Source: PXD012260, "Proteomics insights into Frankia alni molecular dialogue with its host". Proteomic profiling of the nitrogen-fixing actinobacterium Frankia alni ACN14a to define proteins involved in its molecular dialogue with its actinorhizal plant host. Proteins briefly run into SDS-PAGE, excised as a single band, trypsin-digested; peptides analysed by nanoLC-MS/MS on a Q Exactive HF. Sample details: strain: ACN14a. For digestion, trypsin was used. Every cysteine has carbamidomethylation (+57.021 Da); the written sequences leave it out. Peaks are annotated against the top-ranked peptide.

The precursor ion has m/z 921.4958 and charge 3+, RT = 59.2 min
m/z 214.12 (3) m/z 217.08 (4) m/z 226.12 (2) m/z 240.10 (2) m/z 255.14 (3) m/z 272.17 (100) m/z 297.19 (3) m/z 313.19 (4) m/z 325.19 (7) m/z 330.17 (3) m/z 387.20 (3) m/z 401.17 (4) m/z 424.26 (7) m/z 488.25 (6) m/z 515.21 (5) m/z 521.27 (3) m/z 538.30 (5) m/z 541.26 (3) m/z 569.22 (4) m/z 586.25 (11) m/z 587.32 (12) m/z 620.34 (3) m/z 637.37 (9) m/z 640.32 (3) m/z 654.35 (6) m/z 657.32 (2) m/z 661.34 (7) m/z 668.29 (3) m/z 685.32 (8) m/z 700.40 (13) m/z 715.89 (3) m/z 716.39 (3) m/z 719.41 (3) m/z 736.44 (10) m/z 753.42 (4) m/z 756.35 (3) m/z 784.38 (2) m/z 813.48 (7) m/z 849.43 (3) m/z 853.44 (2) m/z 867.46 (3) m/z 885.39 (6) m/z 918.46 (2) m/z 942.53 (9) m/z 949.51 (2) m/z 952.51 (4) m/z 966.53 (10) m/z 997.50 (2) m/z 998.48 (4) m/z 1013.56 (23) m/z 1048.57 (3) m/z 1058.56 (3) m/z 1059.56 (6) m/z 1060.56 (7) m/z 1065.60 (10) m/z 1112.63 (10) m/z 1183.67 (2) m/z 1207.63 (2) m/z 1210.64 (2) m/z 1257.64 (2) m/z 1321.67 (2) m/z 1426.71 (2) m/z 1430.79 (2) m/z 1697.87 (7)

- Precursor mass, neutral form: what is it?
  The expression (m/z − 1.00728) × 3 evaluates to 2761.466 Da.

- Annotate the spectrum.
  214.12 -> internal VN, 217.08 -> b2+, 226.12 -> internal PAG, 255.14 -> y2-NH3+, 272.17 -> y2+, 313.19 -> internal VVN, 325.19 -> internal PAGV, 330.17 -> b3+, 387.20 -> y3+, 401.17 -> internal PTSD, 424.26 -> internal PAGVV, 488.25 -> y4+, 515.21 -> internal PTSDN, 538.30 -> internal PAGVVN, 586.25 -> internal PTSDNA, 587.32 -> y5+, 654.35 -> b7+, 700.40 -> y6+, 753.42 -> b8+, 813.48 -> y7+, 867.46 -> b9+, 942.53 -> y8+, 949.51 -> b10-NH3+, 966.53 -> b10+, 1013.56 -> y9+, 1048.57 -> b11-NH3+, 1065.60 -> b11+, 1112.63 -> y10+, 1183.67 -> y11+, 1697.87 -> y16+

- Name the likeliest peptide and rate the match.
  TDIPAGVVNVVPTSDNAVAELLVTDPR (prob. 90%)

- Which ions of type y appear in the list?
  y2, y3, y4, y5, y6, y7, y8, y9, y10, y11 and y16.

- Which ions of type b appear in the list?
  b2, b3, b7, b8, b9, b10 and b11.

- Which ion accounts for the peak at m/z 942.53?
  You are looking at y8+ at m/z 942.53, which corresponds to the last 8 residues (ELLVTDPR), charge 1+.

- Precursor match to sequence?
  The error is +5.7 ppm relative to the theoretical m/z of 921.4905.